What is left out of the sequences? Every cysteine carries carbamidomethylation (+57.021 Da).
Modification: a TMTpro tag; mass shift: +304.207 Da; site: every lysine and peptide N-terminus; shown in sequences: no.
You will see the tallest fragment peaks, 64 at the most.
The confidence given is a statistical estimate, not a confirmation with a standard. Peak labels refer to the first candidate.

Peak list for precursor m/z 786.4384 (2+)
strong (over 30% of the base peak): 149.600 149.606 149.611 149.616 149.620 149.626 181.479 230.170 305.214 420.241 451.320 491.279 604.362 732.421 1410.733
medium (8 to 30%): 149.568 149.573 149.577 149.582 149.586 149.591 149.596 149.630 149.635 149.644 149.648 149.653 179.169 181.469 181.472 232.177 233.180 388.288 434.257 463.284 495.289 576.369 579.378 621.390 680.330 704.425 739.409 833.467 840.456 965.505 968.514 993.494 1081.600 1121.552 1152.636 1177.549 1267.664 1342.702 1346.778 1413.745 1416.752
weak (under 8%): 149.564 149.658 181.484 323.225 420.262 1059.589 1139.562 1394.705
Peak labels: 451.320 [y1], 579.378 [y2], 739.409 [y3], 840.456 [y4], 968.514 [y5], 1081.600 [y6], 1152.636 [y7], 420.241 [b1], 491.279 [b2], 604.362 [b3], 732.421 [b4], 833.467 [b5], 993.494 [b6], 1121.552 [b7], 463.284 [a2], 576.369 [a3], 704.425 [a4], 965.505 [a6], 305.214 [tag ion]
Proposed sequence: DALQTCQK
Probability correct: 0.99
Chemical formula: C54[13C]14H116N14[15N]4O21S
Calculated monoisotopic mass: 1570.8634 Da
Error: -0.7 ppm
Share of listed intensity explained: 35%
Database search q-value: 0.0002
Residues the ladder does not order: none

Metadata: Organisms in this study: Homo sapiens and Mus musculus. Proteins were digested with trypsin. Mass spectrometer Orbitrap Eclipse, fragmentation HCD.